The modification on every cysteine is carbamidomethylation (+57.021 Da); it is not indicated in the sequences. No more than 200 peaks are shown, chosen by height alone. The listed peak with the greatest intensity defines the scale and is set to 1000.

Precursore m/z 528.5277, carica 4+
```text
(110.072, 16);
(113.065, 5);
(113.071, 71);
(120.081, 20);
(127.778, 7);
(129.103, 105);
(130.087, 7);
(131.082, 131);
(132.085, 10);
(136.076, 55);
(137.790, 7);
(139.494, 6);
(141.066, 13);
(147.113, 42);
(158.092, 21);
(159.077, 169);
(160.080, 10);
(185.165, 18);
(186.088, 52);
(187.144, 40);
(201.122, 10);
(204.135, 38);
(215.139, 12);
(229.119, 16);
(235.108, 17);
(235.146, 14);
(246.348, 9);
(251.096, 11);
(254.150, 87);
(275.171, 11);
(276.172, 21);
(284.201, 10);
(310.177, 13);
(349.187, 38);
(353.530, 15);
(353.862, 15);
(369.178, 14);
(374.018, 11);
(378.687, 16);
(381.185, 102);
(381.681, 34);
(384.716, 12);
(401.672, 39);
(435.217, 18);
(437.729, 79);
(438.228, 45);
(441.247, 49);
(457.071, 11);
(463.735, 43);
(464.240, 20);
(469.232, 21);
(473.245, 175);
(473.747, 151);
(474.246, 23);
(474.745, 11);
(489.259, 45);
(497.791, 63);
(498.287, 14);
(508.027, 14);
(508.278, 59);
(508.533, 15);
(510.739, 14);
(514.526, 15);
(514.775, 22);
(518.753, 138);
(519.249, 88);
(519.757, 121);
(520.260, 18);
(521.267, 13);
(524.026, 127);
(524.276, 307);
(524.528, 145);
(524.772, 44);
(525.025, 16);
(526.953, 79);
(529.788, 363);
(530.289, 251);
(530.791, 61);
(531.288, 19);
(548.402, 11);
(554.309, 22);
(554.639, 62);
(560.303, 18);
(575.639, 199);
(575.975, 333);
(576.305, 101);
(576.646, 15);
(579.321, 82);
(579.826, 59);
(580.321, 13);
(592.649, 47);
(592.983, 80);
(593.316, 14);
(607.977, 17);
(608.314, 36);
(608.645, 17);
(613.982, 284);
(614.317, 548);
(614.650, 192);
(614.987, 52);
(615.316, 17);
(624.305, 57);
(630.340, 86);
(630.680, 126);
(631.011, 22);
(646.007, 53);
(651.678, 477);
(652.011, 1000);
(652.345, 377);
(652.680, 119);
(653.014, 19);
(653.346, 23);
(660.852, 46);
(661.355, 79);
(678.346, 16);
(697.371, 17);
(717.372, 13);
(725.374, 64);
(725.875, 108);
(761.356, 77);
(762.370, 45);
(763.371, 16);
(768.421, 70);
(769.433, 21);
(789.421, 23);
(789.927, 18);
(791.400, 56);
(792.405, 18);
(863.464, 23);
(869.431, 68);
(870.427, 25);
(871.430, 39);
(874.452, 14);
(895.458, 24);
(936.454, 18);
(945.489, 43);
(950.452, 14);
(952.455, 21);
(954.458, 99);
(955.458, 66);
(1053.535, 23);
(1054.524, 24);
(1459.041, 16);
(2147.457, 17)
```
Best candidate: GTLDFKEYVIALHM[Oxidation]TTAGK (near certain)
Theoretical neutral mass: 2110.0769 Da
Share of listed intensity explained: 69%
Bonds covered: 15 of 18
From protein: Recoverin (RCVRN, P35243)
Taxon: Homo sapiens
Neutral mass: 2110.082 Da
Stretches of unproven order: G1-T2, M14-T16
Peak assignments: 110.07 -> imm. H, 120.08 -> imm. F, 129.10 -> y1-H2O, 130.09 -> y1-NH3, 131.08 -> a2, 132.09 -> a2 isotope, 136.08 -> imm. Y, 141.07 -> b2-H2O, 147.11 -> y1, 159.08 -> b2, 160.08 -> b2 isotope, 187.14 -> internal-TL-CO, 201.12 -> internal-LD-CO, 204.14 -> y2, 215.14 -> internal-TL, 229.12 -> internal-LD, 254.15 -> b3-H2O, 275.17 -> y3, 276.17 -> internal-FK, 349.19 -> y7-CH4SO^2, 353.53 -> y10^3, 353.86 -> y10^3 isotope, 369.18 -> b4-H2O, 381.19 -> y7^2, 437.73 -> y8^2, 438.23 -> y8^2 isotope, 441.25 -> y9-CH4SO^2, 473.25 -> y9^2, 473.75 -> y9^2 isotope, 474.25 -> y9^2 2nd isotope, 474.75 -> y9^2 3rd isotope, 518.75 -> b9-NH3^2, 524.03 -> p-H2O^4, 524.28 -> p-NH3^4, 524.53 -> p-NH3^4 isotope, 560.30 -> y6-CH4SO, 575.64 -> y15^3, 575.98 -> y15^3 isotope, 576.31 -> y15^3 2nd isotope, 579.32 -> y11^2, 579.83 -> y11^2 isotope, 613.98 -> y16^3, 614.32 -> y16^3 isotope, 614.65 -> y16^3 2nd isotope, 614.99 -> y16^3 3rd isotope, 624.31 -> y6, 651.68 -> y17^3, 652.01 -> y17^3 isotope, 652.35 -> y17^3 2nd isotope, 652.68 -> y17^3 3rd isotope, 660.85 -> y12^2, 725.37 -> y13^2, 725.88 -> y13^2 isotope, 761.36 -> y7, 789.42 -> y14^2, 789.93 -> y14^2 isotope, 791.40 -> b7, 792.41 -> b7 isotope, 874.45 -> y8, 936.45 -> b8-H2O, 945.49 -> y9, 954.46 -> b8, 955.46 -> b8 isotope, 1053.54 -> b9

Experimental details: Source organism: Homo sapiens. Dissociation method: HCD.